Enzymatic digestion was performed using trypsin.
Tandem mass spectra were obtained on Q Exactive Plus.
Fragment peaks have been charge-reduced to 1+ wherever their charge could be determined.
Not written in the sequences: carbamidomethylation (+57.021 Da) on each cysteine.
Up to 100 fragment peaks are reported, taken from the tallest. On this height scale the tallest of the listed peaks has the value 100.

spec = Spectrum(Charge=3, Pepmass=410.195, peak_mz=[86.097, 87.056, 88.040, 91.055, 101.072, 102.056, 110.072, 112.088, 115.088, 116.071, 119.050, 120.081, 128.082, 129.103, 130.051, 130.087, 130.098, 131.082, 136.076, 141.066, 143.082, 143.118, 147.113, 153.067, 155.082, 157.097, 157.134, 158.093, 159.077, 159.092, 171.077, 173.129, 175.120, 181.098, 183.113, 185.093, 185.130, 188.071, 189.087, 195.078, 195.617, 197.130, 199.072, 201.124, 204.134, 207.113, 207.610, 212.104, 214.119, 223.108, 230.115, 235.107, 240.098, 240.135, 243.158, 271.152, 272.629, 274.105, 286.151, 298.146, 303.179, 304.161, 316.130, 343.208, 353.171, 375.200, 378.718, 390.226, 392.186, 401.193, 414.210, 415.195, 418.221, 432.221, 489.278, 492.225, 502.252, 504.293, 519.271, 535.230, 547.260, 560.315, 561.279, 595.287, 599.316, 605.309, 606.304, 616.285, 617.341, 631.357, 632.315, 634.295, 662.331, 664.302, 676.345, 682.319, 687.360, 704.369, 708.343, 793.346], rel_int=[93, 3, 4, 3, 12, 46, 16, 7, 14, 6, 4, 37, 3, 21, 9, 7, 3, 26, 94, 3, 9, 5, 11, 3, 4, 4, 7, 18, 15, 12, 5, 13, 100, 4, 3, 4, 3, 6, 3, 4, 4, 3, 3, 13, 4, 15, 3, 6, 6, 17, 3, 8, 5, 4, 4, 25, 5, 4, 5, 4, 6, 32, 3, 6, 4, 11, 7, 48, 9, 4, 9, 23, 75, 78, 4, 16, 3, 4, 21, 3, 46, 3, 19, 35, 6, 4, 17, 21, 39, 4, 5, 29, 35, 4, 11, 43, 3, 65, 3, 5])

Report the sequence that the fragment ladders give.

A neutral mass of 1227.563 Da follows from the precursor at m/z 410.195 with charge 3+.

Beginning at water plus a proton (19.018), read the y ions from the C-terminus:
y1 175.120: +156.102 = R
y2 304.161: +129.041 = E
y3 432.221: +128.060 = Q
y4 595.287: +163.066 = Y
y5 682.319: +87.032 = S
MH+ exceeds the last y ion by 546.25, corresponding to residues not identified by this step

Beginning at a proton (1.007), read the b ions from the N-terminus:
b? 271.152: +270.145 = possibly N + R
b? 418.221: +147.069 = F
b? 547.260: +129.039 = E
b? 634.295: +87.035 = S

So far the sequence reads [270.145 Da]FESYQER, with masses in place of the unread parts.

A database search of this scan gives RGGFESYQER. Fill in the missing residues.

The gap of 270.145 is RGG, calculated 270.144.
Whole peptide: calculated 1227.563 Da, measured 1227.563.

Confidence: firm
Assigned peaks: 175.120 [y_1] | 304.161 [y_2] | 432.221 [y_3] | 595.287 [y_4] | 298.146 [y_4²⁺] | 682.319 [y_5] | 271.152 [b_3] | 418.221 [b_4] | 547.260 [b_5] | 634.295 [b_6] | 158.093 [y_1-NH3] | 286.151 [y_2-H2O] | 414.210 [y_3-H2O] | 415.195 [y_3-NH3] | 207.610 [y_3-H2O²⁺] | 664.302 [y_5-H2O] | 793.346 [y_6-H2O] | 401.193 [b_4-NH3] | 616.285 [b_6-H2O] | 243.158 [a_3] | 390.226 [a_4] | 519.271 [a_5] | 606.304 [a_6] | 101.072 [immonium Q] | 102.056 [immonium E] | 112.088 [immonium R-NH3] | 120.081 [immonium F] | 136.076 [immonium Y]